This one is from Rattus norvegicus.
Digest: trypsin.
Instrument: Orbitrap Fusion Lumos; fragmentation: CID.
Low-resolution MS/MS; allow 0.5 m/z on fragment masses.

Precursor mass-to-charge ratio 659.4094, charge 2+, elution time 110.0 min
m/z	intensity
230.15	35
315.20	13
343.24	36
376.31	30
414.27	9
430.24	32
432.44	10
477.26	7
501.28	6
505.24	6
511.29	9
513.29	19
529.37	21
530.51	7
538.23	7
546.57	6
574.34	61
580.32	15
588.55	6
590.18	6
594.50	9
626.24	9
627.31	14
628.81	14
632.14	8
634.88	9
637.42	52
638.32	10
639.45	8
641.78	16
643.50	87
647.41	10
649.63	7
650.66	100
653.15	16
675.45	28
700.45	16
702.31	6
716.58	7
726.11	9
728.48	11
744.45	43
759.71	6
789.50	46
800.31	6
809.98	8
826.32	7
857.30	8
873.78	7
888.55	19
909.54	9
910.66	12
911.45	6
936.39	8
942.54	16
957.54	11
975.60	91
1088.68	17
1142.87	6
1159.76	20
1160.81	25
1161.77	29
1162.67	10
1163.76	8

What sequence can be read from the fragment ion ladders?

In neutral form, the 2+ precursor at m/z 659.4094 has a mass of 1316.804 Da.

y series (read from the C-terminus; start 19.018, water plus a proton):
y1 376.31: +357.29 = K(+229.16)
y2 477.26: +100.95 = T
y3 574.34: +97.08 = P
y4 675.45: +101.11 = T
y5 789.50: +114.05 = N
y6 888.55: +99.05 = V
y7 975.60: +87.05 = S
MH+ - last y ion: 342.21 = L/I with the terminal +229.16

b-ion series, N-terminus onward, starting at 1.007 (a proton):
b1 343.24: +342.23 = L/I with the terminal +229.16
b2 430.24: +87.00 = S
b3 529.37: +99.13 = V
b4 643.50: +114.13 = N
b5 744.45: +100.95 = T
b7 942.54: +198.09 = maybe P + T, or V + V; order not shown
Mass difference, last b ion to MH+ minus H2O: 357.26 = K(+229.16)

The peptide (tmt)-ISVNTPTK(tmt) is the match, with a theoretical mass of 1316.807 Da. Caveat: nothing in these steps tells L from I.

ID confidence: 99%
Peak assignments:
315.20  a1
343.24  b1
376.31  y1
430.24  b2
477.26  y2
501.28  a3
511.29  b3-H2O
529.37  b3
530.51  b3 iso1
574.34  y3
643.50  b4
650.66  p-H2O^2
675.45  y4
744.45  b5
789.50  y5
888.55  y6
942.54  b7
957.54  y7-H2O
975.60  y7